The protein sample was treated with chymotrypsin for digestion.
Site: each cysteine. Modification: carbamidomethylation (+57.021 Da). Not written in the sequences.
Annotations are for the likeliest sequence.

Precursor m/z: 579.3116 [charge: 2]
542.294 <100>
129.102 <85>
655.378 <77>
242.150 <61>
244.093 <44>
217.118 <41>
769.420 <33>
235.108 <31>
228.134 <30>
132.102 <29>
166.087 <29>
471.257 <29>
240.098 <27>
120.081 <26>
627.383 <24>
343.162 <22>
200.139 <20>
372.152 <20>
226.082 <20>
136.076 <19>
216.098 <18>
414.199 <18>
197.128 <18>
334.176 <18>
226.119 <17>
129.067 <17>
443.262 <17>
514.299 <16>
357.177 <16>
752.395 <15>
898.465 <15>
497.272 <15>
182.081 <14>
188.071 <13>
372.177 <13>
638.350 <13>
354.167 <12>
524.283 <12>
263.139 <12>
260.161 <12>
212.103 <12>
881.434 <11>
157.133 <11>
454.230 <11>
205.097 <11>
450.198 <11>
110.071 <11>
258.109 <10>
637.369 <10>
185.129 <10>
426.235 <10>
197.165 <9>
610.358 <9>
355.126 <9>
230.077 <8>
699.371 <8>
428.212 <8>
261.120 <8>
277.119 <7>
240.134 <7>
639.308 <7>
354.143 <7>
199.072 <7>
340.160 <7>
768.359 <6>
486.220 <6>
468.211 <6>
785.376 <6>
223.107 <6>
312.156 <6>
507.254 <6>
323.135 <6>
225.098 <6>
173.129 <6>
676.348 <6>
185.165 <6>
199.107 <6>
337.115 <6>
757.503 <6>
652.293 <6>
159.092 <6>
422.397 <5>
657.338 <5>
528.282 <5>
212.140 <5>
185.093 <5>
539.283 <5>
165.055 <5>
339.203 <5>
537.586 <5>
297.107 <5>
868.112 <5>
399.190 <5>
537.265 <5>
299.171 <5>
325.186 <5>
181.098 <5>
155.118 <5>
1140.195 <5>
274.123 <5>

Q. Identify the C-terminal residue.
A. That is leucine or isoleucine (L/I).

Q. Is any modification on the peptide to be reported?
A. The answer is no.

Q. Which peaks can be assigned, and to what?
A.
132.102	y1 +L
260.161	y2 +Q
471.257	b4
542.294	b5 +A
655.378	b6 +I
769.420	b7 +N
898.465	b8 +E
242.150	y2-H2O
372.177	y3-NH3
486.220	y4-NH3
226.119	b2-NH3
340.160	b3-H2O
454.230	b4-NH3
524.283	b5-H2O
263.139	b5-NH3 2+
637.369	b6-H2O
638.350	b6-NH3
752.395	b7-NH3
881.434	b8-NH3
443.262	a4
514.299	a5
627.383	a6
299.171	internal-AIN
343.162	internal-NDI
354.143	internal-NEQ-H2O
357.177	internal-INE
372.152	internal-NEQ
414.199	internal-NDIA
428.212	internal-AINE

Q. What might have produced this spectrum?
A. KNDIAINEQL - very high